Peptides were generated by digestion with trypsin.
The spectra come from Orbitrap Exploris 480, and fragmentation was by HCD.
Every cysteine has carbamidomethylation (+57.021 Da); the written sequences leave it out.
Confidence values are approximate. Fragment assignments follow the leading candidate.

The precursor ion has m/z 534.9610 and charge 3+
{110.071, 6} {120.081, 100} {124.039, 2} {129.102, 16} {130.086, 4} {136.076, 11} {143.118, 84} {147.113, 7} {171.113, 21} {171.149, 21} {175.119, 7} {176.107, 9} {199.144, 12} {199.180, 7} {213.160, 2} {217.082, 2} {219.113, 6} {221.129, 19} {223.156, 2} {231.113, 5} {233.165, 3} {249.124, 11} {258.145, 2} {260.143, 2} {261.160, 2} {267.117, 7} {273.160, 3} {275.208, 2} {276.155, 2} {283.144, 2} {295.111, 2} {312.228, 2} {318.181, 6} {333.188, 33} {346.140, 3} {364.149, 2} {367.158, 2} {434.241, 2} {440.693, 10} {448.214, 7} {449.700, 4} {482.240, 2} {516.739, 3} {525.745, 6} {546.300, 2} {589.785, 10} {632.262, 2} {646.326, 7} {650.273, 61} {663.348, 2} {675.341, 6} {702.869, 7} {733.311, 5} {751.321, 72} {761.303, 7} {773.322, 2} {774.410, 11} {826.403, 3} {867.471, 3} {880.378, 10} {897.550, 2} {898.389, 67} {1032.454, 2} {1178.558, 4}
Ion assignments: y1 +K (147.11); y2 +K (275.21); y6 (663.35); y8++ +HY (482.24); y11 +GGT (1178.56); y11++ (589.79); y12++ +I (646.33); y13++ +L (702.87); b2 +VV (199.14); b3 +L (312.23); y1-H2O (129.10); y1-NH3 (130.09); a2 (171.15); Imm-H (110.07); Imm-Y (136.08)
Candidates: {"VVLIGGTHYAGEMKK": "90%"}
Chemical formula: C72H119N19O20S
Calculated monoisotopic mass: 1601.8599 Da
Mass error: +0.8 ppm
Share of listed intensity explained: 15%
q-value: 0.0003
Order taken from the database: G5-T7, H8-Y9, A10-M13